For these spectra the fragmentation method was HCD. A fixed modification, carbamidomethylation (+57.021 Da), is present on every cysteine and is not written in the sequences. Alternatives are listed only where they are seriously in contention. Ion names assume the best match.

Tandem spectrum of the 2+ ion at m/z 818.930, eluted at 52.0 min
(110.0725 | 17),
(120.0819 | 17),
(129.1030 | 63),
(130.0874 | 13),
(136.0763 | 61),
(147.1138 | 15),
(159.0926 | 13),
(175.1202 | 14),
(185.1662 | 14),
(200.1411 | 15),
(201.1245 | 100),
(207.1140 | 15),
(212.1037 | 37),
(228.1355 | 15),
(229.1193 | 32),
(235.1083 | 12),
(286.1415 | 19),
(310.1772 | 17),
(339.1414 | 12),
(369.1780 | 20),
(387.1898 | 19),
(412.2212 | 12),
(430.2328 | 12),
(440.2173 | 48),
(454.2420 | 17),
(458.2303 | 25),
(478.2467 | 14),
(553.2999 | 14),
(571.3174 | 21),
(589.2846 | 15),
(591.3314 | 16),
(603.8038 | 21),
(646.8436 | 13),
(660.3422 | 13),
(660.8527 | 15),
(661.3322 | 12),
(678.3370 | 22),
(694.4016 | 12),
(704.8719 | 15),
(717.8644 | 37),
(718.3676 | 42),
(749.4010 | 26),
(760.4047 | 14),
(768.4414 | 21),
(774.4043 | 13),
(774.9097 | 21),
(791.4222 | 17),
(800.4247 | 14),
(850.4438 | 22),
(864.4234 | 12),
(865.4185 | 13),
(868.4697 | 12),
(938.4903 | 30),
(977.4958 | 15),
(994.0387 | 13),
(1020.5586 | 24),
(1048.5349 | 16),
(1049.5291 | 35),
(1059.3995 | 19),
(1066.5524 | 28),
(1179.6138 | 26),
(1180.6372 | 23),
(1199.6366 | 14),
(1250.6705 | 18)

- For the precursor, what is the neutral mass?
  By the relation M = (m/z − 1.00728) × 2, M is 1635.845 Da.

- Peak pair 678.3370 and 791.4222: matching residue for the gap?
  A residue mass of 113.0841, that of leucine or isoleucine (L/I), matches the observed gap of 113.0852.

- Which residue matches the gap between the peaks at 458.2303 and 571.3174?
  The separation is 113.0871, consistent with leucine or isoleucine (L/I) at residue mass 113.0841.

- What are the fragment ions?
  110.0725 Imm-H | 120.0819 Imm-F | 200.1411 NI-CO internal | 201.1245 a2 | 228.1355 NI internal | 229.1193 b2 | 286.1415 b3 | 339.1414 SHN internal | 369.1780 b4-H2O | 387.1898 b4 | 430.2328 a5 | 440.2173 b5-H2O | 454.2420 y4 | 458.2303 b5 | 553.2999 b6-H2O | 571.3174 b6 | 678.3370 y6 | 704.8719 y13++ | 717.8644 b13++ | 718.3676 b13++ M+1 | 774.4043 b14++ | 774.9097 b14++ M+1 | 791.4222 y7 | 938.4903 y8 | 1048.5349 y9-H2O | 1049.5291 y9-NH3 | 1066.5524 y9 | 1250.6705 y11

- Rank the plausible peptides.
  DIGTAIQFLHSHNIA
Estimated probability: 99%

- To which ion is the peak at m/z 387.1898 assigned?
  m/z 387.1898, ion b4, the first 4 residues (DIGT), charge 1+.

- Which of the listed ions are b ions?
  b2, b3, b4, b5, b6, b13 and b14.